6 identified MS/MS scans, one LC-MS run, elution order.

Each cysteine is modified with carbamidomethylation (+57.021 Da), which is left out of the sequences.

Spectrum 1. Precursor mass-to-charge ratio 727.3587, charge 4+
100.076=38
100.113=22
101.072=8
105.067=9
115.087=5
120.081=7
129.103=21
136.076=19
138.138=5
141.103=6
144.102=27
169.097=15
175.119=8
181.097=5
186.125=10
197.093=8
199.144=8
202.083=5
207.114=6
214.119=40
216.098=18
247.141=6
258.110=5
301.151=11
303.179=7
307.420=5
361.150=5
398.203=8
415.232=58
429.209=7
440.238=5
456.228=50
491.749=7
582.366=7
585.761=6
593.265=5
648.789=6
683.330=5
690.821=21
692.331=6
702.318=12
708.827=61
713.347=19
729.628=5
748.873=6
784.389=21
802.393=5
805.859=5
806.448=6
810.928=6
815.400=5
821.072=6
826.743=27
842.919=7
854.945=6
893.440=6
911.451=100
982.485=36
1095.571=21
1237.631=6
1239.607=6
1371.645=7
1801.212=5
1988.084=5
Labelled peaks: y7 911.451, y7^2 456.228, b2 214.119, y8 982.485, y22^3 826.743, y9 1095.571, y5 713.347, int. SQ 216.098, int. AP 169.097, b3 301.151, a2 186.125, Imm-Q 101.072, y1 175.119, b2-NH3 197.093, y8^2 491.749, y2 303.179, b4 429.209, y22^2 1239.607, y7-H2O 893.440, int. AP-CO 141.103, y3 440.238, int. NS 202.083
Candidate: VNSQPVNEKDSNDKNAALAPTSWHQR (confidence 0.90)
Precursor mass error: -0.3 ppm
Protein: Protein cordon-bleu (COBL, O75128)

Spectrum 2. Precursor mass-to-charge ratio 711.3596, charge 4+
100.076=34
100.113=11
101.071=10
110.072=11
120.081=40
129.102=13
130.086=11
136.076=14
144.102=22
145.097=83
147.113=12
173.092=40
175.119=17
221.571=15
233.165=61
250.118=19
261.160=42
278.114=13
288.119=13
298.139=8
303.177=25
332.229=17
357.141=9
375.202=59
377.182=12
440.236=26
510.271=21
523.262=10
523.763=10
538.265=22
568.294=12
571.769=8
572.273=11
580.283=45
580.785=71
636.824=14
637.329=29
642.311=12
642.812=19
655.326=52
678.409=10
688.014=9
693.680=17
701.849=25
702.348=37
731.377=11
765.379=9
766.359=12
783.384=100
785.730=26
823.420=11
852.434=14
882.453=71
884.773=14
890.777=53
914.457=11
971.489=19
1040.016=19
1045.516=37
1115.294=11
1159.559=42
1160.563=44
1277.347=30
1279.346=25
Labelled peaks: a2 145.097, y22^3 890.777, b2 173.092, y19^3 785.730, y16^2 971.489, y17^2 1040.016, y17^3 693.680, y3 332.229, y21^3 852.434, Imm-Y 136.076, y1-H2O 129.102, b3 288.119, y1 147.113, Imm-H 110.072, y18^3 731.377, y20^3 823.420, y23^3 914.457, y1-NH3 130.086, Imm-Q 101.071, b4-H2O 357.141
Candidate: TADSLYLHTMERPHLHQHVEDGKK (confidence 0.90)
Precursor mass error: +4.0 ppm
Protein: Leucine-rich repeat and calponin homology domain-containing protein 1 (LRCH1, Q9Y2L9)

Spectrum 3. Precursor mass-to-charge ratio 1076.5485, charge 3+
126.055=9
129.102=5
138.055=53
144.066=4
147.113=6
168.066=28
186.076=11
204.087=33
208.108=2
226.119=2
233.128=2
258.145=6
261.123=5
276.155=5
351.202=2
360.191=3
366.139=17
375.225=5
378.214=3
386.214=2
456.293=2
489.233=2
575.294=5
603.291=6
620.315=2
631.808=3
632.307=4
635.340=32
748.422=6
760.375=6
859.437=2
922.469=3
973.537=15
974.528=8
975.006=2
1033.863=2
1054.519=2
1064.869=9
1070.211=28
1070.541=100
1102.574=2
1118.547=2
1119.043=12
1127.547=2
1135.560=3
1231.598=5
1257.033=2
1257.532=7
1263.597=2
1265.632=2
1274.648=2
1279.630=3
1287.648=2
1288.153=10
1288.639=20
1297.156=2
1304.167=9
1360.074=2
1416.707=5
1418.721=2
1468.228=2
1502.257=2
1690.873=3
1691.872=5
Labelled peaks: prec-NH3^3 1070.541, y5 635.340, prec-H2O^3 1070.211, y8 973.537, b20-NH3^2 1119.043, b23-NH3^2 1288.153, y22^2 1304.167, b6-NH3 603.291, b14-NH3^2 760.375, y2-H2O 258.145, y1 147.113, y6 748.422, y3 375.225, b22-NH3^2 1231.598, y2 276.155, y1-H2O 129.102, y14 isotope 1691.872, int. PY 261.123, b12-NH3^2 isotope 632.307, y14 1690.873, int. PYV 360.191, b12 1279.630, b12-NH3^2 631.808, b17-NH3^2 922.469, b4-H2O 378.214, y9 1102.574, y10 1265.632, b2-H2O 208.108, b6 620.315, b20^2 1127.547, int. PYVE 489.233, b20-H2O^2 1118.547, int. PY-CO 233.128, b19-NH3^2 1054.519, b2 226.119, b23-H2O^2 1287.648
Candidate: QPAVSHPGHRPDKEPNLTYEPQLPYVEK picked at isotope +1 (confidence 0.90)
Protein: Tight junction protein 1 (TJP1, Q07157)

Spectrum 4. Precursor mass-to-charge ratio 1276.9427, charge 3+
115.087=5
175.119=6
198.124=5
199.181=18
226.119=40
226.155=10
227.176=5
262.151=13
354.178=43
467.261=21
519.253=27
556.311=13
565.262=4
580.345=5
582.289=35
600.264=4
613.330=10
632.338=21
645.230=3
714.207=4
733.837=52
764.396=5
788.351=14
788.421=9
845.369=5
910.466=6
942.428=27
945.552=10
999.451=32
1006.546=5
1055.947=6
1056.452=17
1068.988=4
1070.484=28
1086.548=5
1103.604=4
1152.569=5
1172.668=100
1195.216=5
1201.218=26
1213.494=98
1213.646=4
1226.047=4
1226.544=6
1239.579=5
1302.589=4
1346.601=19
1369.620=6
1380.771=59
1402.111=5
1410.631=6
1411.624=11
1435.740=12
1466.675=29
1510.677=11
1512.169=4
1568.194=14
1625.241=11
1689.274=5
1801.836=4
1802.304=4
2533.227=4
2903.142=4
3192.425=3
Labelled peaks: y15^2 733.837, int. PQQ 354.178, int. AGP 226.119, int. PQQLD 582.289, y10 999.451, y15 1466.675, y11 1070.484, y4 519.253, y9 942.428, y37^3 1201.218, int. LPQQ 467.261, y29^2 1346.601, a2 199.181, y22^2 isotope 1056.452, y33^2 1568.194, y7 788.351, y2 262.151, b14 1435.740, y32^2 1510.677, y30^2 1410.631, y14 1369.620, y1 175.119, y22^2 1055.947, y30-NH3^2 1402.111, b2 227.176, b5 580.345, y8 845.369
Candidate: ILPQQLDSIQGNAGGPKPGSGEGCPPAMAGPGPGDQESR picked at isotope +1 (confidence 0.90)
Protein: CUE domain-containing protein 1 (CUEDC1, Q9NWM3)

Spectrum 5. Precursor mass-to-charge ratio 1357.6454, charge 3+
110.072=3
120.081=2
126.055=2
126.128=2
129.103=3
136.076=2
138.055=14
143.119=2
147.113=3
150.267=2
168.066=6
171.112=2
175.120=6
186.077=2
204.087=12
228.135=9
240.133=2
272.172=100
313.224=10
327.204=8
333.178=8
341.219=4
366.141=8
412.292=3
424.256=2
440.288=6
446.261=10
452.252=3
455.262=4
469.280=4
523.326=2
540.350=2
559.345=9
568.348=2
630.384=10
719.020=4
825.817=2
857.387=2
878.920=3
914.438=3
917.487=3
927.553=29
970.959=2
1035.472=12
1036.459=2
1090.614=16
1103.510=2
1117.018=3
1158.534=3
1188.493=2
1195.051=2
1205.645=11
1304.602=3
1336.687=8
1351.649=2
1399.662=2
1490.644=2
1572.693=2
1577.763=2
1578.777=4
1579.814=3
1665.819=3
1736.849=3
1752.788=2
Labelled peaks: y9 927.553, y10 1090.614, b19^2 1035.472, y11 1205.645, a4 313.224, y6 630.384, y4 446.261, b3 228.135, y5 559.345, y12 1336.687, y3 333.178, int. GGLV 327.204, b5 440.288, b4 341.219, y14 1578.777, y1 147.113, y16 1736.849, y1-H2O 129.103, b9 917.487, a5 412.292, b20^2 1117.018, b21-H2O^2 1158.534, y15 1665.819, Imm-H 110.072, a6 540.350, b6 568.348, b18^2 970.959, b27^2 1490.644, b13 1399.662, Imm-Y 136.076, b2 171.112, a2 143.119
Candidate: LGGLVQPHDGQCHLNEANEYTASNQMDYPSLALLGEK picked at isotope +1 (confidence 0.90)
Protein: Integrin beta-5 (ITGB5, P18084)

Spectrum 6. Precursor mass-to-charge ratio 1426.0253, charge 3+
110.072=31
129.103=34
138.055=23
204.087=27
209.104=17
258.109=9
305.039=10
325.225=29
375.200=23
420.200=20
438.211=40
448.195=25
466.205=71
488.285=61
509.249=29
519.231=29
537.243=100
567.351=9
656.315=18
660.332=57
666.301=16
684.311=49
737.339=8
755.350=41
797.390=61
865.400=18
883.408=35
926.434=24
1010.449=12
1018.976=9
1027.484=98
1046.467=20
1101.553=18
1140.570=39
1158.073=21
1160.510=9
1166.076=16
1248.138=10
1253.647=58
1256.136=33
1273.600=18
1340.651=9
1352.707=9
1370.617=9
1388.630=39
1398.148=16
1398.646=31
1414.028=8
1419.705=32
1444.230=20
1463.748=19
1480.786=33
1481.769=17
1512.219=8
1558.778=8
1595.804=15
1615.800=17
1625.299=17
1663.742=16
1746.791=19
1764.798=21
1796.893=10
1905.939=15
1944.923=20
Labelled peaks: b6 537.243, y10 1027.484, b5 466.205, y8 797.390, y5 488.285, y12 1253.647, y7 660.332, b7 684.311, b8 755.350, a5 438.211, b13 1388.630, y11 1140.570, b9 883.408, y1-H2O 129.103, y23^2 1256.136, y14 1480.786, prec-H2O^3 1419.705, Imm-H 110.072, b25^2 isotope 1398.646, b6-H2O 519.231, int. PVK 325.225, a6 509.249, b5-H2O 448.195, y9 926.434, y4 375.200, b16 1764.798, y21^2 1158.073, y18 1944.923, y26^2 1444.230, b10 1046.467, b16-H2O 1746.791, y14-NH3 1463.748, b20^2 1101.553, a7 656.315, b12 1273.600, b9-H2O 865.400, int. AH 209.104, b29-H2O^2 1615.800, b7-H2O 666.301, b25^2 1398.148, b15 1663.742, b21^2 1166.076, y15 1595.804, y10-NH3 1010.449, b24^2 1340.651, b3 258.109, b11 1160.510, y13 1352.707, int. PVKIE 567.351, b13-H2O 1370.617, b8-H2O 737.339
Candidate: EGAAHAFAQYNLDQFTPVKIEGYEDQVLITEHGDLGNGK picked at isotope +1 (confidence 0.90)
Protein: F-actin-capping protein subunit alpha-2 (CAPZA2, P47755)

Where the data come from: Sample source (organism): Homo sapiens. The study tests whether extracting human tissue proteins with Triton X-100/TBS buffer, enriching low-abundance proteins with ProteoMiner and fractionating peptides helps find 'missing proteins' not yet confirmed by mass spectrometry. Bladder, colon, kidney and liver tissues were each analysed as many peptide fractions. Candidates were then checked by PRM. Experimental condition: material: kidney tissue; method: LC-MS/MS, Q Exactive HF. Proteins were proteolysed with trypsin. MS/MS fragmentation: HCD.